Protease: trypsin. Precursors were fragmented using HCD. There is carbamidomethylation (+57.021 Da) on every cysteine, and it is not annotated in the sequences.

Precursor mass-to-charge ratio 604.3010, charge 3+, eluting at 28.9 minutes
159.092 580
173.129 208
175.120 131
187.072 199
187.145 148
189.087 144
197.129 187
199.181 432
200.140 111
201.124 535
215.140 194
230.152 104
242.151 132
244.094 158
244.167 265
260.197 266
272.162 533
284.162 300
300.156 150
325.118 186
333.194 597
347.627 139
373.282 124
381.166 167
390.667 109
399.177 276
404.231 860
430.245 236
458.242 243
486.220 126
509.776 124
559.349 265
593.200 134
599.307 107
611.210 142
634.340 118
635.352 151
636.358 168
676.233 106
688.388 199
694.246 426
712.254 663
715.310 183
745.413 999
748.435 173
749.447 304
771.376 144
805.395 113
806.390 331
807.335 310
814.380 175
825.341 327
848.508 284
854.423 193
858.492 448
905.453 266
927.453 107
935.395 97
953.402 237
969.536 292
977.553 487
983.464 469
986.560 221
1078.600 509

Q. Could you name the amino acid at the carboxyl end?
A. K = lysine.

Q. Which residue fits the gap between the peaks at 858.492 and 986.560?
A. That is a gap of 128.068, so it matches glutamine (Q) (residue mass 128.059).

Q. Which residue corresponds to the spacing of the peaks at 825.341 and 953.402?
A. Observed difference: 128.061. Matching residue: glutamine (Q). Residue mass: 128.059.

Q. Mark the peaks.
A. {"187.145": "y3^2", "244.094": "int GEG", "260.197": "y2", "300.156": "int IGE", "347.627": "b6-H2O^2", "373.282": "y3", "559.349": "y5", "593.200": "b5-H2O", "611.210": "b5", "688.388": "y6", "694.246": "b6-H2O", "712.254": "b6", "745.413": "y7", "807.335": "b7-H2O", "825.341": "b7", "858.492": "y8", "935.395": "b8-H2O", "953.402": "b8", "969.536": "y9-NH3", "986.560": "y9"}

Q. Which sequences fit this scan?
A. EDDHNTIQIGEGELLK (secure)

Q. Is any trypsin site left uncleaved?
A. Zero missed sites.